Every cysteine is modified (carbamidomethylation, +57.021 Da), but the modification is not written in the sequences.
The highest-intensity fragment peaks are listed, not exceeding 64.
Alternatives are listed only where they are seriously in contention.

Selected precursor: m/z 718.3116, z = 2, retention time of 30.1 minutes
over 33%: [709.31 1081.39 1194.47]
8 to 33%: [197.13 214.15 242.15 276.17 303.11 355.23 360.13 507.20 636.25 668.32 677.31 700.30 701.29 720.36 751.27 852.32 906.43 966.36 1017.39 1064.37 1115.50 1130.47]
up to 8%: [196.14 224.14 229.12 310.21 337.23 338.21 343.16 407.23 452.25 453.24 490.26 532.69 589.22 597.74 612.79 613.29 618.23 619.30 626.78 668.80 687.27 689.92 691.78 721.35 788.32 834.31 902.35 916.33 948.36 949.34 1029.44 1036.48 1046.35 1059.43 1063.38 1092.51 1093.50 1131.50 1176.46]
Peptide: QLIDNTDEFGHM(ox)
Estimated probability: 95%
Also possible: QLIDNTDEFGH(ox)M (confidence 5%)
PTMs: oxidation on M12 | Formula: C60H90N16O23S | Precursor neutral mass: 1434.609 Da | Stretches of unproven order: Q1-L2, H11-M12
Peaks accounted for (top candidate): 709.31 [precursor-H2O²⁺], 1081.39 [y9], 1194.47 [y10], 214.15 [a2], 242.15 [b2], 852.32 [y7], 966.36 [y8], 751.27 [y6], 360.13 [y3], 1130.47 [y10-CH4SO], 1017.39 [y9-CH4SO], 1064.37 [y9-NH3], 636.25 [y5], 507.20 [y4], 1115.50 [b10-H2O], 668.32 [b6-NH3], 355.23 [b3], 303.11 [y2], 1063.38 [y9-H2O], 224.14 [b2-H2O], 229.12 [internal ID], 626.78 [b11-H2O²⁺], 949.34 [y8-NH3], 687.27 [y6-CH4SO], 452.25 [b4-H2O], 343.16 [internal IDN], 834.31 [y7-H2O], 788.32 [y7-CH4SO], 589.22 [y10-NH3²⁺], 618.23 [y5-H2O], 338.21 [b3-NH3], 948.36 [y8-H2O], 337.23 [b3-H2O], 1176.46 [y10-H2O], 532.69 [y9-NH3²⁺], 453.24 [b4-NH3], 597.74 [y10²⁺]

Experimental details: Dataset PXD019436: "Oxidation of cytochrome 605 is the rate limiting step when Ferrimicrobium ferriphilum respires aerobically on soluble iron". Sample species: Ferrimicrobium acidiphilum DSM 19497. The enzyme used for digestion was trypsin. Instrument used: Orbitrap Fusion. Fragmentation used: HCD.